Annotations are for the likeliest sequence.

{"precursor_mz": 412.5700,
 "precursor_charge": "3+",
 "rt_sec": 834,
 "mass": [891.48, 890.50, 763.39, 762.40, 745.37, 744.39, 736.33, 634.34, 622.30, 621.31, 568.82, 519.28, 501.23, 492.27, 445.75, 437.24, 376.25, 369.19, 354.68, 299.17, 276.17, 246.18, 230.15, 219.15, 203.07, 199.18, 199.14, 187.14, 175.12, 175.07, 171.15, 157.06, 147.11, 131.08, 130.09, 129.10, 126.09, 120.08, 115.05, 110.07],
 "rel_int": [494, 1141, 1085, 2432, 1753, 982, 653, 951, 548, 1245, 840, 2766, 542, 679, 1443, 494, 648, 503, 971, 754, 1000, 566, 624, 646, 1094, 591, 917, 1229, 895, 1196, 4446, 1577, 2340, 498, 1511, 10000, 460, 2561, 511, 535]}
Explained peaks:
147.11,y_1
376.25,y_3
634.34,y_5
762.40,y_6
890.50,y_7
445.75,y_7++
519.28,y_8++
568.82,y_9++
199.14,b_2
129.10,y_1-H2O
130.09,y_1-NH3
744.39,y_6-H2O
745.37,y_6-NH3
437.24,y_7-NH3++
171.15,a_2
230.15,int. TK
276.17,int. FK
120.08,immonium F
Proposed sequence: VVFKQEETKK (99%)
PTMs: none; Monoisotopic mass: 1234.6921 Da; Precursor mass error: -3.2 ppm; Explained intensity: 68%; Backbone bonds with an ion: 7 of 9; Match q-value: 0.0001; Stretches of unproven order: T8-K9

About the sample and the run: Enzymatic digestion was performed using trypsin. The instrument in this experiment was Orbitrap Exploris 480; ions were fragmented by HCD.